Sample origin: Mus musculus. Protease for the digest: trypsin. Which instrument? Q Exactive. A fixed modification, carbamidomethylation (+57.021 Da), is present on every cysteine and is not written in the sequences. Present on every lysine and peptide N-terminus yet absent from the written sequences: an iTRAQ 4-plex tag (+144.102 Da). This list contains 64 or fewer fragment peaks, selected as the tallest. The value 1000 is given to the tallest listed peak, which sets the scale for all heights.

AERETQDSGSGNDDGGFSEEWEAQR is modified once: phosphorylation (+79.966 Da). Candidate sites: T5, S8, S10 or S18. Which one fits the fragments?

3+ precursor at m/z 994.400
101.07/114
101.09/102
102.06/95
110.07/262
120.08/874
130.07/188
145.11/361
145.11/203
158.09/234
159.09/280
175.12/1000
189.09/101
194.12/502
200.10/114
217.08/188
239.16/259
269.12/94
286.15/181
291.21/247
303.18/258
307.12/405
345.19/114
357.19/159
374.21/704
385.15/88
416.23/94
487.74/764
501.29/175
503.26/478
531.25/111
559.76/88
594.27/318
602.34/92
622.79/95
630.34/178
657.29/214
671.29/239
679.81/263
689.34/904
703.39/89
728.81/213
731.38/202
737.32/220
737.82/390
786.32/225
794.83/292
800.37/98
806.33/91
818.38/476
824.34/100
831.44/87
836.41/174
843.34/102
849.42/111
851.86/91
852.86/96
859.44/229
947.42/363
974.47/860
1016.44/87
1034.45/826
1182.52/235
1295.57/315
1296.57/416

S10 accounts for b8(2+) at 531.25 and b9(2+) at 559.76, which S8 cannot do. S10 fits b7(2+) at 487.74, b6 at 859.44 and b7 at 974.47; the alternative, T5, fails to. The fragment evidence, y8 at 1034.45 and y11 at 1295.57, agrees with S10 but not with S18. The location is S10: AERETQDSGS(ph)GNDDGGFSEEWEAQR.

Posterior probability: 95%
Ion assignments:
ion	m/z
Q immonium	101.07
E immonium	102.06
F immonium	120.08
intact tag	145.11
y1-17	158.09
W immonium	159.09
y1	175.12
internal SE-28	189.09
internal AQ	200.10
internal SE	217.08
y2-17	286.15
y2	303.18
b2	345.19
y3-17	357.19
y3	374.21
b7(2+)	487.74
b3	501.29
y4	503.26
b8(2+)	531.25
b9(2+)	559.76
b10-98(2+)	594.27
a4	602.34
b11-98(2+)	622.79
b4	630.34
b12-98(2+)	679.81
y5	689.34
a5	703.39
b5	731.38
b13-98(2+)	737.32
b13-98(2+) iso1	737.82
b14-98(2+)	794.83
y6-18	800.37
y6	818.38
a6	831.44
b16-98(2+)	851.86
b6	859.44
y7	947.42
b7	974.47
y8-18	1016.44
y8	1034.45
y11	1295.57
y11 iso1	1296.57